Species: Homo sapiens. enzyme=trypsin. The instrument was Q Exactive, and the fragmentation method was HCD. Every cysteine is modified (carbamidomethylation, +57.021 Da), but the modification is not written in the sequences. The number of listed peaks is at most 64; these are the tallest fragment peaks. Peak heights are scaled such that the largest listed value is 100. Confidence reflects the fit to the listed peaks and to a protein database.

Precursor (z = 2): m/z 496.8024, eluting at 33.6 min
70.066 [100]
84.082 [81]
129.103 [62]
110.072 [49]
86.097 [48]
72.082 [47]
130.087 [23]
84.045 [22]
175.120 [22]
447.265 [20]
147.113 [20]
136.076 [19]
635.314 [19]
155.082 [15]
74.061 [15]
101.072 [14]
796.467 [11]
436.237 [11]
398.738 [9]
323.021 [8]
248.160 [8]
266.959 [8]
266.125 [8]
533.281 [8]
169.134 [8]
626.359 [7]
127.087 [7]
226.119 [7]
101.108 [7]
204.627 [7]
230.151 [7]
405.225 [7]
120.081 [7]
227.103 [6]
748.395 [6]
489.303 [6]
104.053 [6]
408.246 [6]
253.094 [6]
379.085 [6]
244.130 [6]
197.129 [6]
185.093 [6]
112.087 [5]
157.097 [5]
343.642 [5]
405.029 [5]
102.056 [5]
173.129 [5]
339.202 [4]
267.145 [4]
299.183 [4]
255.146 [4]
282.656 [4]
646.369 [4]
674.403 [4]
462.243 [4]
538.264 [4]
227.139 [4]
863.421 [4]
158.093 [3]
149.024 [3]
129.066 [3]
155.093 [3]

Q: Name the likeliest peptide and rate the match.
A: VPGLHQLTK
Probability correct: 0.99

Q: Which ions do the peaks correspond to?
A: imm P 70.066, imm K-NH3 84.082, y1-H2O 129.103, imm H 110.072, imm L/I 86.097, imm V 72.082, y1-NH3 130.087, imm Q-NH3 84.045, y8++ 447.265, y1 147.113, internal-PG 155.082, imm T 74.061, imm Q 101.072, y7 796.467, y7++ 398.738, y2 248.160, internal-HQ 266.125, internal-PGLHQ 533.281, a2 169.134, y5 626.359, internal-PG-CO 127.087, imm K 101.108, y2-H2O 230.151, internal-PGLH 405.225, y4 489.303, b2 197.129, internal-PGLHQL 646.369

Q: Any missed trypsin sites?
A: Missed sites: 0.